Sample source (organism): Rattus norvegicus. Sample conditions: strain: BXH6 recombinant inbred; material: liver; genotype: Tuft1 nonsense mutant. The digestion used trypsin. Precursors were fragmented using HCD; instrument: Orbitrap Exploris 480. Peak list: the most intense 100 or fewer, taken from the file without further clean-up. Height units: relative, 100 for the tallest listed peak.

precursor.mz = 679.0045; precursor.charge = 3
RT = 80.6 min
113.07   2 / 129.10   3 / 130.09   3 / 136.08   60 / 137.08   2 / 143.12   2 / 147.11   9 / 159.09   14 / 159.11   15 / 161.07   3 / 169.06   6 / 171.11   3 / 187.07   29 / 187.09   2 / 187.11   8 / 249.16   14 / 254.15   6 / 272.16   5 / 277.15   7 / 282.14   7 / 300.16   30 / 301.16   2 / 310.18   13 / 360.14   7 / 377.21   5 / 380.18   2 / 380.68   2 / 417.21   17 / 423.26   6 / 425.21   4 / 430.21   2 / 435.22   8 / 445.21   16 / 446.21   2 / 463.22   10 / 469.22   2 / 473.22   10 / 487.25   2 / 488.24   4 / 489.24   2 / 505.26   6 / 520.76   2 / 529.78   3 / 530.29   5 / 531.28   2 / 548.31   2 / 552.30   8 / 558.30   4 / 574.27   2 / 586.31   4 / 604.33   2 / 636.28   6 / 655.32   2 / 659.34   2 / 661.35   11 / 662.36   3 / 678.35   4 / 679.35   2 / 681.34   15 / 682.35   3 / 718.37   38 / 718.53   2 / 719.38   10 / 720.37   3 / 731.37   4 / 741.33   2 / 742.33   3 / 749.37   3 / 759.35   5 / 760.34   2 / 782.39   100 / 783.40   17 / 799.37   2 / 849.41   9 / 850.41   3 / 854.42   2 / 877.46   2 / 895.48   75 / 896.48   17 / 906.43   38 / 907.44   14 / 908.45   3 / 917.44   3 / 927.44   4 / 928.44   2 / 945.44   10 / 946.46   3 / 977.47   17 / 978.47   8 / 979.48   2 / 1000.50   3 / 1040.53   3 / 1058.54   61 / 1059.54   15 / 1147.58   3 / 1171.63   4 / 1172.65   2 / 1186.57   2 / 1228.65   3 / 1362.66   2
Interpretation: SVWGGSVGSAGLAGMGGVQTEK (confidence 0.99)
PTMs: none | Theoretical neutral mass: 2033.9840 Da | Precursor mass error: +3.7 ppm | Share of listed intensity explained: 39% | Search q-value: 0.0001 | Protein match: Keratin, type I cytoskeletal 18 (Krt18, Q5BJY9) | Species: Rattus norvegicus | Observed mass: 2033.992 Da
Peaks accounted for:
129.10	y1-H2O
130.09	y1-NH3
147.11	y1
159.09	immonium W
159.11	a2
187.11	b2
377.21	y3
425.21	y8²⁺
430.21	b4
445.21	y9-NH3²⁺
469.22	b5-H2O
487.25	y4-H2O
488.24	y4-NH3
489.24	y4-NH3 iso1
505.26	y4
574.27	b6
586.31	y5-H2O
604.33	y5
655.32	b7-H2O
661.35	y6
662.36	y6 iso1
718.37	y7
719.38	y7 iso1
731.37	y16²⁺
799.37	b9-H2O
849.41	y8
850.41	y8 iso1
906.43	y9
907.44	y9 iso1
917.44	a11
927.44	b11-H2O
945.44	b11
977.47	y10
978.47	y10 iso1
979.48	y10 iso2
1040.53	b12-H2O
1058.54	b12
1059.54	b12 iso1
1147.58	y12
1186.57	b14
1362.66	y15
Probably mixed in: EGLYITEEIYK, 2+, precursor 679.35. Ions: b2 187.07, b3 300.16, y2 310.18, y3 423.26, b4 463.22, y4 552.30, y5 681.34, y6 782.39, y7 895.48, y9 1171.63, y10 1228.65